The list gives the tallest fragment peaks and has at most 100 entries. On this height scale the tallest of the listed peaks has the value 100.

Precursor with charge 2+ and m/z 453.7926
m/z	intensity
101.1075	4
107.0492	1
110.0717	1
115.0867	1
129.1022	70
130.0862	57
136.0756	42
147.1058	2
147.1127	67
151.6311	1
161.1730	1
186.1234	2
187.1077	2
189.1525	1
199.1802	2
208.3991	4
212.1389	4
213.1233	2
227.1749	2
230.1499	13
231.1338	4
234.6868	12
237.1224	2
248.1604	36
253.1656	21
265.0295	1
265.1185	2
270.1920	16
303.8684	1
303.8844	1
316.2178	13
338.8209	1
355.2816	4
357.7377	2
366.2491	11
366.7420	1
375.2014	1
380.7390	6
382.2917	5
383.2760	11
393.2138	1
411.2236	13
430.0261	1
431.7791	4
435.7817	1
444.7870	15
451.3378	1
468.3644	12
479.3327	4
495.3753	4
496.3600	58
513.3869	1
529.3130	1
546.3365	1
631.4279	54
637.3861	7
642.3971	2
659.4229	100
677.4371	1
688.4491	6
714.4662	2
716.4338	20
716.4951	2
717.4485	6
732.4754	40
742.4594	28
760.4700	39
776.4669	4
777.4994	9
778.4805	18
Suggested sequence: LRILYTK (0.99)
Intensity explained: 84% | Bond coverage: 5 of 6 | Species: Homo sapiens | Measured neutral mass: 905.571 Da
Interpreted peaks:
immonium K	101.1075
y1-H2O	129.1022
y1-NH3	130.0862
immonium Y	136.0756
y1	147.1127
internal-IL-CO	199.1802
internal-IL	227.1749
y2-H2O	230.1499
y2-NH3	231.1338
internal-YT-CO	237.1224
y2	248.1604
b2-NH3	253.1656
internal-YT	265.1185
b2	270.1920
a3	355.2816
b3-NH3	366.2491
b6(2+)	380.7390
b3	383.2760
y3-H2O	393.2138
y3	411.2236
prec-H2O(2+)	444.7870
a4	468.3644
b4-NH3	479.3327
b4	496.3600
internal-RILY	546.3365
a5	631.4279
y5	637.3861
b5-NH3	642.3971
b5	659.4229
a6	732.4754
b6-H2O	742.4594
b6	760.4700
y6-NH3	776.4669

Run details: Species: Homo sapiens. Sample conditions: material: right atrium biopsy; clinical group: mitral valve regurgitation; fraction: 6. Proteins were cut into peptides with trypsin. The spectra come from Q Exactive, and fragmentation was by HCD.